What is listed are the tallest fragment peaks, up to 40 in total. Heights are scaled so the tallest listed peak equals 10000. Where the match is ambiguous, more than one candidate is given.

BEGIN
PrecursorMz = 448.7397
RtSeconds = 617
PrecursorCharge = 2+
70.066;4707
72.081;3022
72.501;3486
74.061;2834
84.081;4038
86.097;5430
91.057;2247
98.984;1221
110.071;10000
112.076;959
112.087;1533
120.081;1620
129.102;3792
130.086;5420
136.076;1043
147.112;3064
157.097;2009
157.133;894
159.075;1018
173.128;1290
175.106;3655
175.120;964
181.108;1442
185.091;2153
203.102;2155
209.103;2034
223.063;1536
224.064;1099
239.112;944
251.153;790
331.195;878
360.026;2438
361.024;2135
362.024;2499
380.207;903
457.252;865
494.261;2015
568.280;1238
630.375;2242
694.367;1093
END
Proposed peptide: TTTVSM(ox)IK
Assignment confidence: 90%
Elemental formula: C37H69N9O14S
Theoretical neutral mass: 895.4685 Da
Mass error: -4.0 ppm
Explained intensity: 42%
Bonds covered: 3 of 7
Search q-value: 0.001
Protein's organism: Nitrospira moscoviensis
Observed mass: 895.465 Da
Residues whose order the peaks leave open: T3-V4, S5-I7
Fragment annotation:
72.081 imm(V)
74.061 a1
84.081 imm(K-NH3)
86.097 imm(L/I)
129.102 y1-H2O
130.086 y1-NH3
147.112 y1
175.106 a2
185.091 b2-H2O
203.102 b2
494.261 y4
694.367 y6

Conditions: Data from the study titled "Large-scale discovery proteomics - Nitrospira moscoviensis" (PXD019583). Organism of origin: Nitrospira moscoviensis. The sample: run type: fraction series; strain: M-1; genome: NZ_CP011801.1; material: cells; medium: NOB mineral salts medium with nitrite; setting: membrane bioreactor, steady state; extract: soluble protein fraction, high pH reversed-phase fractionated; fraction: high pH fraction 3. Proteins were cut into peptides with trypsin. Instrument of acquisition: Q Exactive.